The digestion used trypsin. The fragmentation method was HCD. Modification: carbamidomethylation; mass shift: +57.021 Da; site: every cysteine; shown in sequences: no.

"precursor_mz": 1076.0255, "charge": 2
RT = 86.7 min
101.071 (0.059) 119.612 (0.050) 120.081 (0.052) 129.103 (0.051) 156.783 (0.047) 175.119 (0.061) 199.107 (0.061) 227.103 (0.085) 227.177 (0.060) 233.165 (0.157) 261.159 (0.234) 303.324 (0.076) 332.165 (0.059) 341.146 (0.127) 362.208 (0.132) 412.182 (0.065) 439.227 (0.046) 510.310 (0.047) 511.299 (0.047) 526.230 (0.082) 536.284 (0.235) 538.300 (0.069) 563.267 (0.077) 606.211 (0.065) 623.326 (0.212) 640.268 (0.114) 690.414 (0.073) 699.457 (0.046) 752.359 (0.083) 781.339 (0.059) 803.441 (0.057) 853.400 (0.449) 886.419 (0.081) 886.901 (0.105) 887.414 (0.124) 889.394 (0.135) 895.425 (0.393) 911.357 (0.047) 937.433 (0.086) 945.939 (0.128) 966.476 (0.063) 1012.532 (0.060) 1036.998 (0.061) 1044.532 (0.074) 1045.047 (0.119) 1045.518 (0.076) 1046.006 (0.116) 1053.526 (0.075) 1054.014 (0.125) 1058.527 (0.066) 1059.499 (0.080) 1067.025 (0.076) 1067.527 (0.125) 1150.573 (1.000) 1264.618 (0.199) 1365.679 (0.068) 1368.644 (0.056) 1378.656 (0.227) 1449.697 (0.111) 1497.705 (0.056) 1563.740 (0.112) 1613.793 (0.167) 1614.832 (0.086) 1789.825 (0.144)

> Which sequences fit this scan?
FLTPENANNPSITESPYTR
Reliability: 0.99

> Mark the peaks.
120.081 (F immonium), 175.119 (y1), 199.107 (TP internal), 227.103 (PE internal), 233.165 (a2), 261.159 (b2), 341.146 (PEN internal), 362.208 (b3), 412.182 (PENA internal), 439.227 (y3), 536.284 (y4), 623.326 (y5), 640.268 (PENANN internal), 752.359 (y6), 853.400 (y7), 886.419 (y16-H2O(2+)), 886.901 (y16-NH3(2+)), 887.414 (b8), 895.425 (y16(2+)), 937.433 (y17-NH3(2+)), 945.939 (y17(2+)), 966.476 (y8), 1053.526 (y9), 1067.025 (p-H2O(2+)), 1067.527 (p-NH3(2+)), 1150.573 (y10), 1264.618 (y11), 1378.656 (y12), 1449.697 (y13), 1563.740 (y14), 1789.825 (y16)

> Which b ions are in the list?
b2, b3 and b8.